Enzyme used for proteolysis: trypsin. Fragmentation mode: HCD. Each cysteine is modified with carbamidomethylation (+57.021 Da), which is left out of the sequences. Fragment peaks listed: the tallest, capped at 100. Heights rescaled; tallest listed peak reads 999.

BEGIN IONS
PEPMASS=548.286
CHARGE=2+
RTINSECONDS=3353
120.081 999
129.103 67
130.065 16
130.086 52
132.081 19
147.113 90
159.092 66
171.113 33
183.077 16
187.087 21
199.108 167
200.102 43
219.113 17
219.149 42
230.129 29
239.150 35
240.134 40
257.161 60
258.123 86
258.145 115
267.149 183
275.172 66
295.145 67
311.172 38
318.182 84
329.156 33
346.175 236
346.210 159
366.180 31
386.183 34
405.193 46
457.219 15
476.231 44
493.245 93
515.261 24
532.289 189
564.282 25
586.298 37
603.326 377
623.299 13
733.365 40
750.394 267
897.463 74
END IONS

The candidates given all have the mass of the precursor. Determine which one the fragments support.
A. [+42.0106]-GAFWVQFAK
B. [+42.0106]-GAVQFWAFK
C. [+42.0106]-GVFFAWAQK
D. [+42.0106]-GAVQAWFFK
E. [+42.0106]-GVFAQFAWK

Which one? C, [+42.0106]-GVFFAWAQK. The counts of b and y ions that match are 1 for A, 1 for B, 11 for C, 1 for D and 5 for E.

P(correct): 99%
Annotated peaks: 147.113 y1; 275.172 y2; 346.210 y3; 532.289 y4; 603.326 y5; 750.394 y6; 897.463 y7; 199.108 b2; 346.175 b3; 493.245 b4; 564.282 b5; 129.103 y1-H2O; 130.086 y1-NH3; 257.161 y2-H2O; 258.145 y2-NH3; 515.261 y4-NH3; 586.298 y5-NH3; 733.365 y6-NH3; 171.113 a2; 318.182 a3; 200.102 AQ internal; 219.113 FA internal; 230.129 AW-CO internal; 258.123 AW internal; 267.149 FF-CO internal; 295.145 FF internal; 366.180 FFA internal; 386.183 WAQ internal; 405.193 FAW internal; 457.219 AWAQ internal; 476.231 FAWA internal; 120.081 immonium F; 159.092 immonium W